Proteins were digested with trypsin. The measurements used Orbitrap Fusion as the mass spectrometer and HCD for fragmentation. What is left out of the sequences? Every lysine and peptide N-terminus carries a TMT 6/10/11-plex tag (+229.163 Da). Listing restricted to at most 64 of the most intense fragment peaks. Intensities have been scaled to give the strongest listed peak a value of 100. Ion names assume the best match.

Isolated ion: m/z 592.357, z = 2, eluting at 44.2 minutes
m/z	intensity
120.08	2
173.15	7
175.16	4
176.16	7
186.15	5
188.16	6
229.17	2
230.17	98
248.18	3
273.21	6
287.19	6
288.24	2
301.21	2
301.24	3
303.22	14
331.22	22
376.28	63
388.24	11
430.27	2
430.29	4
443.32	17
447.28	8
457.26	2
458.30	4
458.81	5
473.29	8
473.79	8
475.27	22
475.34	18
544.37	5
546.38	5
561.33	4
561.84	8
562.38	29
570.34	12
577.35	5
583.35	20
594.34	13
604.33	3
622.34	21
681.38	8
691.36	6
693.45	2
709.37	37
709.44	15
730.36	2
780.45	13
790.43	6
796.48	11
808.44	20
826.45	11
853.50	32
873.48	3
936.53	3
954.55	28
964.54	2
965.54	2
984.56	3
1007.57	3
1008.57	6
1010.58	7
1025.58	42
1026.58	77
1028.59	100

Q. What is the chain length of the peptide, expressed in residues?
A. It has 7 residues.

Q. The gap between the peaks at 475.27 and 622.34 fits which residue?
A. The gap amounts to 147.07; the matching residue is phenylalanine (F) at residue mass 147.07.

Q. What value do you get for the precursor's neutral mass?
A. In daltons, 1182.699, from (m/z − 1.00728) × 2.

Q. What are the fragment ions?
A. 120.08 -> imm(F) | 230.17 -> tag ion | 303.22 -> a1 | 331.22 -> b1 | 376.28 -> y1 | 388.24 -> b2 | 447.28 -> a3 | 457.26 -> b3-H2O | 475.27 -> b3 | 475.34 -> y2 | 544.37 -> y3-H2O | 562.38 -> y3 | 583.35 -> p-H2O++ | 594.34 -> a4 | 604.33 -> b4-H2O | 622.34 -> b4 | 681.38 -> a5 | 691.36 -> b5-H2O | 709.37 -> b5 | 709.44 -> y4 | 780.45 -> a6 | 790.43 -> b6-H2O | 796.48 -> y5 | 808.44 -> b6 | 853.50 -> y6

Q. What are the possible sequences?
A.
* TGSFSVK (confident)

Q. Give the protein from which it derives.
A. Ubiquitin thioesterase Otu1 (Yod1, Q9VRJ9), residues 2 to 8.